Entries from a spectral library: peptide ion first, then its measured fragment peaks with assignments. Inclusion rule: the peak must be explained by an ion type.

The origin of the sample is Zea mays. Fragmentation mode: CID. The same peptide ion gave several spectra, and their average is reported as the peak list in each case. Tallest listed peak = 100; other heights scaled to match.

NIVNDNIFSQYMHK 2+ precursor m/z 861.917
748.342/100 <y12(2+)>
940.420/75 <y7>
793.358/62 <y6>
853.393/55 <parent-NH3(2+)>
578.266/42 <y4>
228.129/42 <b2>
327.197/34 <b3>
783.392/32 <b7>
415.207/31 <y3>
1397.620/30 <y11 13C>
739.837/30 <y12-NH3(2+)>
1167.546/30 <y9>
699.312/29 <y11(2+) 13C>
1396.614/28 <y11>
698.808/28 <y11(2+)>
200.137/26 <a2>
1282.576/24 <y10>
1053.509/22 <y8>
1495.684/21 <y12>
Match confidence: very high, 99%

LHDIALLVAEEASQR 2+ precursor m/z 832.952
663.372/100 <b6>
889.422/83 <y8>
790.357/77 <y7>
776.458/63 <b7>
550.290/62 <b5>
479.254/59 <b4>
875.522/51 <b8>
1003.517/42 <y9 13C>
1002.503/40 <y9>
251.146/40 <b2>
366.168/38 <b3>
824.431/36 <parent-NH3(2+)>
1115.593/32 <y10>
719.316/31 <y6>
777.451/24 <b7 13C>
1187.642/23 <y11 13C>
1186.622/21 <y11>
1414.734/20 <y13>
461.235/17 <y4>
776.397/12 <y14(2+)>
Match confidence: very high, 99%